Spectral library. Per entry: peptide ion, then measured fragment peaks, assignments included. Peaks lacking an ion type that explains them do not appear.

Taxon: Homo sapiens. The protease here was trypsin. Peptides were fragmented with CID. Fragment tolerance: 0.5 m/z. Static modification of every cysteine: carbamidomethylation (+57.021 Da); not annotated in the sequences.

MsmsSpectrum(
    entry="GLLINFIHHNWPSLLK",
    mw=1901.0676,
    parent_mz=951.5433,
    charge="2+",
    peaks=[(557.39, 554, "y5"), (558.48, 243, "y5 13C"), (641.39, 146, "b6-NH3"), (658.41, 167, "b6"), (673.56, 327, "b11^2"), (743.40, 463, "y6"), (753.56, 357, "b7-H2O or y12^2"), (810.26, 368, "y13^2"), (857.57, 390, "y7"), (858.57, 165, "y7 13C"), (866.79, 335, "y14^2"), (890.58, 161, "b8-H2O"), (908.54, 482, "b8"), (909.62, 256, "b8 13C"), (994.65, 731, "y8"), (995.69, 325, "y8 13C"), (1045.72, 324, "b9"), (1046.69, 181, "b9 13C"), (1131.74, 838, "y9"), (1132.77, 514, "y9 13C"), (1159.76, 412, "b10"), (1160.75, 182, "b10 13C"), (1244.72, 390, "y10"), (1245.88, 160, "y10 13C"), (1345.83, 1000, "b11"), (1346.87, 593, "b11 13C"), (1391.99, 146, "y11"), (1505.88, 285, "y12")]
)
Posterior probability: 0.99